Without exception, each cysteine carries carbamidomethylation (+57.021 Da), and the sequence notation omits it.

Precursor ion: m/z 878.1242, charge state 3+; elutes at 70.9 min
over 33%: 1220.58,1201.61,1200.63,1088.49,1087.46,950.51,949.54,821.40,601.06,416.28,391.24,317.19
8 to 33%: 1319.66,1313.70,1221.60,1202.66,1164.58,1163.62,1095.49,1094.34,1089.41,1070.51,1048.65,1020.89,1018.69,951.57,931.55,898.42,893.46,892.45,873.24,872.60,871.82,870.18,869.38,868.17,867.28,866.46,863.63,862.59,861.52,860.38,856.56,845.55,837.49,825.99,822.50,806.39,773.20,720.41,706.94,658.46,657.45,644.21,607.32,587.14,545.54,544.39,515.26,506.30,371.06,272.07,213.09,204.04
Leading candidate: [+43.0058]-CIVVEEGKEILVGDVGATITDPFK 0.90
Backbone bonds with an ion: 18 of 23
Protein match: Destrin (Dstn, Q9R0P5)
Residues: 46-69
Precursor neutral mass: 2631.351 Da
Stretches of unproven order: E6-E9, P22-K24
What each peak is: {"391.24": "y3", "506.30": "y4", "607.32": "y5", "720.41": "y6", "821.40": "y7", "892.45": "y8", "949.54": "y9", "1048.65": "y10", "1163.62": "y11", "1220.58": "y12", "1319.66": "y13", "204.04": "b1", "317.19": "b2", "416.28": "b3", "515.26": "b4", "644.21": "b5", "1087.46": "b9", "544.39": "b9 2+", "1200.63": "b10", "601.06": "b10 2+", "1313.70": "b11", "657.45": "b11 2+", "931.55": "y9-H2O", "1070.51": "b9-NH3", "706.94": "b12 2+ or y20 3+", "822.50": "y7 iso1", "893.46": "y8 iso1", "950.51": "y9 iso1", "1088.49": "b9 iso1", "1164.58": "y11 iso1", "1201.61": "b10 iso1", "1221.60": "y12 iso1"}

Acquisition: Sampled organism(s): Mus musculus. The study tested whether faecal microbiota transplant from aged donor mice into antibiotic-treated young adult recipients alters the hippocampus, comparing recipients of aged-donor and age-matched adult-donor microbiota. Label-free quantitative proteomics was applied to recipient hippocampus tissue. Digest: trypsin. The mass spectrometer used was Orbitrap Fusion ETD, with HCD as the fragmentation method. Fragment tolerance: 0.5 m/z.